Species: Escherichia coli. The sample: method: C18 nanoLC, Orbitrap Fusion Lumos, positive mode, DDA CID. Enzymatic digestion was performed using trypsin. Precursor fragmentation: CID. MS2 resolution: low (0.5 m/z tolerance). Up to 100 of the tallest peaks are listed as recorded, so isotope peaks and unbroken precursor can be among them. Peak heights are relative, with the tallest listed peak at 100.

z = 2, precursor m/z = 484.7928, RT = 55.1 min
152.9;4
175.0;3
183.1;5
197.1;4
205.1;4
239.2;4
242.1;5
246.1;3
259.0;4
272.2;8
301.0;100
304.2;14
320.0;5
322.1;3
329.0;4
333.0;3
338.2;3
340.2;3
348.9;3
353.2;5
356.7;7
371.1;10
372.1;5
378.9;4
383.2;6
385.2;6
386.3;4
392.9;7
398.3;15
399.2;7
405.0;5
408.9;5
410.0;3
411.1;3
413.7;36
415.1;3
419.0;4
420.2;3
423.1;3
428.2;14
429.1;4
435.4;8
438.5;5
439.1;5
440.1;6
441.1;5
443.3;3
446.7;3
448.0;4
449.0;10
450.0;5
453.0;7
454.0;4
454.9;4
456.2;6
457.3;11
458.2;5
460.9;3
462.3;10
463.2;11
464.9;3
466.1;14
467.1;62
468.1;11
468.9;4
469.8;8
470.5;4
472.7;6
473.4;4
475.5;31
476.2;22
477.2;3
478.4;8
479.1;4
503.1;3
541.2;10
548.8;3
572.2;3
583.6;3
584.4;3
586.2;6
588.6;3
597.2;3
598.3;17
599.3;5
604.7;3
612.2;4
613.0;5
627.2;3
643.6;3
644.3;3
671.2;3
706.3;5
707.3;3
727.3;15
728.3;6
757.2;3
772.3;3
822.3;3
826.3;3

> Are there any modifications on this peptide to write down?
No modification to report.

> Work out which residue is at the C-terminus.
Lysine [K].

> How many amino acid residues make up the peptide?
It has 10 residues.

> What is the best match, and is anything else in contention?
AAVEGIPALK
Estimated confidence: secure
Could also be: n/a

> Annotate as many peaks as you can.
371.1 [b4], 413.7 [y8++], 428.2 [y4], 429.1 [y4 M+1], 475.5 [p-H2O++], 541.2 [b6 or y5], 598.3 [y6], 599.3 [y6 M+1], 727.3 [y7], 728.3 [y7 M+1], 822.3 [b9]

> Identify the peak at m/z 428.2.
At m/z 428.2: y4, corresponding to the last 4 residues (PALK), charge 1+.